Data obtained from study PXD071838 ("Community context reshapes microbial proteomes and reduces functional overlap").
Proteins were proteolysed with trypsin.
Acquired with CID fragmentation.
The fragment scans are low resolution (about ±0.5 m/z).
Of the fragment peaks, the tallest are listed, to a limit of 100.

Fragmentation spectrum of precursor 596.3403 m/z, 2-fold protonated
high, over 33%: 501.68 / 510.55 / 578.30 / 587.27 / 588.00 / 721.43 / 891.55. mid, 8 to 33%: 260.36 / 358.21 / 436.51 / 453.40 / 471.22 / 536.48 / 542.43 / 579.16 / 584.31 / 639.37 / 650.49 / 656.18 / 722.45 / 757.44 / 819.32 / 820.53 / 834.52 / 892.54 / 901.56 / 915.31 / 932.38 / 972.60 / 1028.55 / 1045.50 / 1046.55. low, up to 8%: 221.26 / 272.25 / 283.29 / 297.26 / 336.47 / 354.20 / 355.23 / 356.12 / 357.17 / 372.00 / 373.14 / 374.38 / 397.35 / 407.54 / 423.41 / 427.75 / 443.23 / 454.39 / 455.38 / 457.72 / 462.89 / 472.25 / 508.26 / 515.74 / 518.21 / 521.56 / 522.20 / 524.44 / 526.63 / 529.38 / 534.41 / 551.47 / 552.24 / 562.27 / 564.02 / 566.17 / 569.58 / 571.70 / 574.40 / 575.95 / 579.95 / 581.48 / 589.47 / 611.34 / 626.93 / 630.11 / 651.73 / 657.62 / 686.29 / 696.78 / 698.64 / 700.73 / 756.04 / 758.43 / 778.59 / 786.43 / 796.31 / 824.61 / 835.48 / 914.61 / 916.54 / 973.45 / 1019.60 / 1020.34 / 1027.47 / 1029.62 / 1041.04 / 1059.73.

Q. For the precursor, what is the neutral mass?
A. 1190.666 Da; that is (m/z − 1.00728) times 2.

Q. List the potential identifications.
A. ATQGLANYILK
Reliability: 0.99

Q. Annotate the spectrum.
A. 260.36 (y2+), 536.48 (y4+), 650.49 (y5+), 721.43 (y6+), 834.52 (y7+), 891.55 (y8+), 1019.60 (y9+), 510.55 (y9++), 358.21 (b4+), 471.22 (b5+), 542.43 (b6+), 656.18 (b7+), 819.32 (b8+), 932.38 (b9+), 1045.50 (b10+), 283.29 (b3-H2O+), 453.40 (b5-H2O+), 639.37 (b7-NH3+), 1027.47 (b10-H2O+), 1028.55 (b10-NH3+), 587.27 (precursor-H2O++), 472.25 (b5+ isotope), 722.45 (y6+ isotope), 835.48 (y7+ isotope), 892.54 (y8+ isotope), 1029.62 (b10-NH3+ isotope), 1046.55 (b10+ isotope)

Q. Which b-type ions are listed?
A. b4, b5, b6, b7, b8, b9 and b10.

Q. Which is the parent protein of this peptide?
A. Phosphoglucomutase (SAMN02745229_04039, A0A1M6G7G0, Butyrivibrio fibrisolvens), residues 69 to 79.

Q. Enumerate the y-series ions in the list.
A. y2, y4, y5, y6, y7, y8 and y9.